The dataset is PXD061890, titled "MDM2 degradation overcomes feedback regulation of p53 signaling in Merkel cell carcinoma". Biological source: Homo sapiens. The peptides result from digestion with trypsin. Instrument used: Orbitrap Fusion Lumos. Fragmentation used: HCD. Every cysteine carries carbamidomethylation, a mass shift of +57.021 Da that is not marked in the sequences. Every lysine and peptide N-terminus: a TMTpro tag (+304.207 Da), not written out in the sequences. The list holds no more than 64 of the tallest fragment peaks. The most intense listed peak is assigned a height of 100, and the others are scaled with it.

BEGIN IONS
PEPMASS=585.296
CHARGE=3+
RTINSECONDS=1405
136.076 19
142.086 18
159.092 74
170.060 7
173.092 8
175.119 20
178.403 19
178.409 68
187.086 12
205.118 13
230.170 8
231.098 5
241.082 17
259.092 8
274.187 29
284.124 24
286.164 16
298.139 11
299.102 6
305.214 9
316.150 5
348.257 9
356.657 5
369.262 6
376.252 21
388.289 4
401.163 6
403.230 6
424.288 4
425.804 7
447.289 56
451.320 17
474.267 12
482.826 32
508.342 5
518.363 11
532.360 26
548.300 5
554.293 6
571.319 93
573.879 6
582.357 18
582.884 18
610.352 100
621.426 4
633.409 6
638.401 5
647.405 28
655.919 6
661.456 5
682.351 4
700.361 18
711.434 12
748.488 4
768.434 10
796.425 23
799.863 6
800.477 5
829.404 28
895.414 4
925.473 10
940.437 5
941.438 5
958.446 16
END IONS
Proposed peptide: AAYWEEEPAEVR [99%]
Elemental formula: C73[13C]7H117N17[15N]2O25
Monoisotopic mass: 1752.8644 Da
Matched intensity: 61%
Protein: SEC23-interacting protein (SEC23IP, Q9Y6Y8)
Location: 330-341
Order not fixed by the main ion series: none
Peak annotations: y1 = 175.12, y2 = 274.19, y3 = 403.23, y4 = 474.27, y5 = 571.32, y5^2 = 286.16, y6 = 700.36, y7 = 829.40, y8 = 958.45, b1 = 376.25, b2 = 447.29, b3 = 610.35, b4 = 796.43, b5 = 925.47, y5-17 = 554.29, y6-18 = 682.35, y8-18 = 940.44, a1 = 348.26, a3 = 582.36, a4 = 768.43, EE-28 internal = 231.10, EE-18 internal = 241.08, EE internal = 259.09, EPA internal = 298.14, imm. Y = 136.08, imm. W = 159.09, intact tag = 305.21, y8-18 iso1 = 941.44